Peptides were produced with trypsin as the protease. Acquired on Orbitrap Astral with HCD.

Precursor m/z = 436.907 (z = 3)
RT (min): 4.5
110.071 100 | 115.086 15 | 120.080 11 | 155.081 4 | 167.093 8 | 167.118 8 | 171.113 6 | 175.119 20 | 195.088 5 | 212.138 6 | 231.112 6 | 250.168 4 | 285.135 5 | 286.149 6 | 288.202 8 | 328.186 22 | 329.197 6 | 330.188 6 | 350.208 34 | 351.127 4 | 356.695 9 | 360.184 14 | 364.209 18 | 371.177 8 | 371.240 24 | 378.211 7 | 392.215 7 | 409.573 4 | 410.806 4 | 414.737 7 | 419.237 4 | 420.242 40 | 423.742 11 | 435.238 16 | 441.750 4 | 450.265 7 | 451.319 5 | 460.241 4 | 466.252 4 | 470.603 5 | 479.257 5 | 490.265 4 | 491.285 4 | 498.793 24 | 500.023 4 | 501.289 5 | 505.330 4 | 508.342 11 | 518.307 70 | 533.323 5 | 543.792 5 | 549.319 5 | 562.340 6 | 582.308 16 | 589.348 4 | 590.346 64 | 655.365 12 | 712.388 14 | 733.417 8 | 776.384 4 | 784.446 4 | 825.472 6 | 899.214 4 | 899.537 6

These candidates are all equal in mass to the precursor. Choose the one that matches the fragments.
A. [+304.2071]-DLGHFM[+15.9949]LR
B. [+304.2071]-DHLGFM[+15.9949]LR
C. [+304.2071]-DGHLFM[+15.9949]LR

Answer: A
Matched b and y ions: 10 for A, 6 for B and 6 for C.

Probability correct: 99%
Identified fragments:
imm. H: 110.071
imm. F: 120.080
internal-GH-CO: 167.093
internal-LG: 171.113
y_1+: 175.119
internal-GH: 195.088
internal-HF: 285.135
y_2+: 288.202
y_5-CH4SO++: 328.186
y_5++: 360.184
b_4++: 364.209
y_3-CH4SO+: 371.240
b_1+: 420.242
y_3+: 435.238
a_2+: 505.330
y_4-CH4SO+: 518.307
b_2+: 533.323
y_4+: 582.308
b_3+: 590.346
y_5-CH4SO+: 655.365
y_6-CH4SO+: 712.388
y_6+: 776.384
y_7-CH4SO+: 825.472